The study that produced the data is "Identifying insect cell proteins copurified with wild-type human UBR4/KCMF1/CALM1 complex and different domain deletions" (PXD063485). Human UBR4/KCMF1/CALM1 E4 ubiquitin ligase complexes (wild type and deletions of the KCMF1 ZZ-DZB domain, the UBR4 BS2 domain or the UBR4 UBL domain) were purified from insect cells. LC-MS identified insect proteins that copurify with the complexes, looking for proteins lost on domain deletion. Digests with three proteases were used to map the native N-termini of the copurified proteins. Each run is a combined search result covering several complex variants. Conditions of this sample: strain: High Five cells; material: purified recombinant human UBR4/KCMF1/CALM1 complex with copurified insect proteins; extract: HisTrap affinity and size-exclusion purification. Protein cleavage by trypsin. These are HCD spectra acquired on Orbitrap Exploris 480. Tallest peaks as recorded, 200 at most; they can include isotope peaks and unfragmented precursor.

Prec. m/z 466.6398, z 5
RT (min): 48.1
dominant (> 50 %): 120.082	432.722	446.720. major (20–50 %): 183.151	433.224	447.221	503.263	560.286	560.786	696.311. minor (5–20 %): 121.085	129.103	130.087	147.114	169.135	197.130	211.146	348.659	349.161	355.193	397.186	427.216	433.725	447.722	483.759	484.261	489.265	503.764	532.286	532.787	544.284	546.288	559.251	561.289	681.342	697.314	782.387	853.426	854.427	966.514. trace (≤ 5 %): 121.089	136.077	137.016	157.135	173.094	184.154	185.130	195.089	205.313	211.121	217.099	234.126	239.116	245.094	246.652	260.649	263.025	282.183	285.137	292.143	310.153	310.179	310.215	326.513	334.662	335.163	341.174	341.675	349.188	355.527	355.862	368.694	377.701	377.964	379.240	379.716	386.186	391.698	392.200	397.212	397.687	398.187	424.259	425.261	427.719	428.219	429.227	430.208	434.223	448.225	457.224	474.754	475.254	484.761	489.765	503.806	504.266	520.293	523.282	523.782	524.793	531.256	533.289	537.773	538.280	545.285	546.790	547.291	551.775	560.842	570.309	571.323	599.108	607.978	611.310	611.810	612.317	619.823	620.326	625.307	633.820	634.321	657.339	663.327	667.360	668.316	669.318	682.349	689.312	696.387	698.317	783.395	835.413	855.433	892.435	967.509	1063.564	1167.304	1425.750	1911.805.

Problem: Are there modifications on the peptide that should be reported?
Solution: No, nothing to report.

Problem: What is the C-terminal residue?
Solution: Lysine, written K.

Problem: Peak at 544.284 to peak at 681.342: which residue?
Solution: The separation is 137.058, consistent with histidine (H) at residue mass 137.059.

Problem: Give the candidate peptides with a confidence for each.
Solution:
  RGSEEHPVINFPLATHFSYK - 99%

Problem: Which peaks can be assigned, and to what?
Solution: 120.082 (imm. F) | 121.085 (imm. F M+1) | 129.103 (y1-H2O) | 130.087 (y1-NH3) | 136.077 (imm. Y) | 147.114 (y1) | 157.135 (LA-CO internal) | 169.135 (PV-CO internal) | 173.094 (AT internal) | 183.151 (PL-CO internal) | 184.154 (PL-CO internal M+1) | 185.130 (LA internal) | 197.130 (PV internal) | 211.121 (TH-CO internal) | 211.146 (PL internal) | 239.116 (TH internal) | 282.183 (PLA internal) | 285.137 (HF internal) | 292.143 (ATH-H2O internal) | 310.153 (ATH internal) | 310.179 (y2) | 310.215 (PVI internal) | 341.174 (y5++) | 341.675 (y5++ M+1) | 348.659 (b6++) | 349.161 (b6++ M+1) | 355.193 (y9+++) | 355.527 (y9+++ M+1) | 355.862 (y9+++ M+2) | 386.186 (THF internal) | 391.698 (y6++) | 392.200 (y6++ M+1) | 397.186 (b7++) | 397.212 (y3) | 397.687 (b7++ M+1) | 398.187 (b7++ M+2) | 424.259 (PVIN internal) | 425.261 (PVIN internal M+1) | 427.216 (y7++) | 427.719 (y7++ M+1) | 428.219 (y7++ M+2) | 430.208 (b4) | 446.720 (b8++) | 447.221 (b8++ M+1) | 447.722 (b8++ M+2) | 448.225 (b8++ M+3) | 457.224 (ATHF internal) | 474.754 (y8-H2O++) | 475.254 (y8-H2O++ M+1) | 483.759 (y8++) | 484.261 (y8++ M+1) | 484.761 (y8++ M+2) | 503.263 (b9++) | 503.764 (b9++ M+1) | 504.266 (b9++ M+2) | 520.293 (PLATH internal) | 523.282 (y9-H2O++) | 523.782 (y9-H2O++ M+1) | 531.256 (a5) | 532.286 (y9++) | 532.787 (y9++ M+1) | 533.289 (y9++ M+2) | 544.284 (y4) | 545.285 (y4 M+1) | 551.775 (b10-NH3++) | 559.251 (b5) | 560.286 (b10++) | 560.786 (b10++ M+1) | 561.289 (b10++ M+2) | 625.307 (b11-NH3++) | 633.820 (b11++) | 634.321 (b11++ M+1) | 663.327 (y5-H2O) | 667.360 (PLATHF internal) | 668.316 (a6) | 669.318 (a6 M+1) | 681.342 (y5) | 682.349 (y5 M+1) | 696.311 (b6) | 697.314 (b6 M+1) | 698.317 (b6 M+2) | 782.387 (y6) | 783.395 (y6 M+1) | 835.413 (y7-H2O) | 853.426 (y7) | 854.427 (y7 M+1) | 855.433 (y7 M+2) | 892.435 (b8) | 966.514 (y8) | 1063.564 (y9)

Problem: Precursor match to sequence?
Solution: With a calculated m/z of 466.6403, the error comes to -1.1 ppm.

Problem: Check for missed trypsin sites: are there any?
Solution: 1 left uncut: after R1.

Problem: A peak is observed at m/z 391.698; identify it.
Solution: The ion observed at m/z 391.698 is y6++. It represents the last 6 residues (THFSYK), charge 2+.

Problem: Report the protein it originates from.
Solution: Single-stranded DNA-binding protein, mitochondrial (LOC113508427, A0A7E5X262), residues 52 to 71.